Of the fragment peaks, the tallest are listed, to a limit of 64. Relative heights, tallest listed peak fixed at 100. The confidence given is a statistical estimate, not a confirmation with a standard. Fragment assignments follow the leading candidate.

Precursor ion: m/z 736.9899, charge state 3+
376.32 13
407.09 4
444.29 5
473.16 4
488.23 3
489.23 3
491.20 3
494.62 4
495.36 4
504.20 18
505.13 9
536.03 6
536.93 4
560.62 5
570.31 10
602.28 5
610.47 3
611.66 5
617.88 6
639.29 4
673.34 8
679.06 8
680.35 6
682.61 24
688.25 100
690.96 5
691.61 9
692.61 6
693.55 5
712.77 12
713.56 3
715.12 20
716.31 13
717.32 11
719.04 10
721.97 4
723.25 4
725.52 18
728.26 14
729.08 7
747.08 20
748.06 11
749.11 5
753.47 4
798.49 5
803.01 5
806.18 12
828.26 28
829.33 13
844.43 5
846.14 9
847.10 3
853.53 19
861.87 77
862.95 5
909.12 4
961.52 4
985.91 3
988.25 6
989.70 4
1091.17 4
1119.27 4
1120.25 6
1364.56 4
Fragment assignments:
* 504.20 = y5
* 747.08 = y6 +Y(ph)
* 846.14 = y7 +V
* 488.23 = y8++ +E
* 691.61 = y11++ +C(cam)MD
* 473.16 = b3 +(tmt)-AGD
* 715.12 = b5 +EI
* 828.26 = b6 +I
* 988.25 = b7 +C(cam)
* 1119.27 = b8 +M
* 853.53 = b12++
* 748.06 = y6 13C
* 829.33 = b6 13C
* 847.10 = y7 13C
Assignment: (tmt)-AGDEIIC(cam)MDEVY(ph)GGTNR - 0.98
PTMs: a TMT 6/10/11-plex tag on the N-terminus, carbamidomethylation on C7 and phosphorylation on Y12 | Formula: C85[13C]4H143N23[15N]O35PS2 | Bond coverage: 9 of 16 | Source protein: Cystathionine gamma-lyase (Cth, Q8VCN5) | Location: 102-118 | Precursor neutral mass: 2207.948 Da | Stretches of unproven order: A1-D3, E4-I5, G13-R17

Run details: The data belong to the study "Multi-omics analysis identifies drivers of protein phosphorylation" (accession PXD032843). The sample originates from Mus musculus. Sample conditions: strain: Collaborative Cross strains (mixed in multiplex); material: liver; treatment: fasted 6 hours; extract: Fe-NTA phosphopeptide enrichment; multiplexed samples: male and female mice of 58 Collaborative Cross strains plus pooled reference. Proteins were proteolysed with trypsin. The fragments were produced by CID. Fragment masses are of low resolution, good to about 0.5 m/z.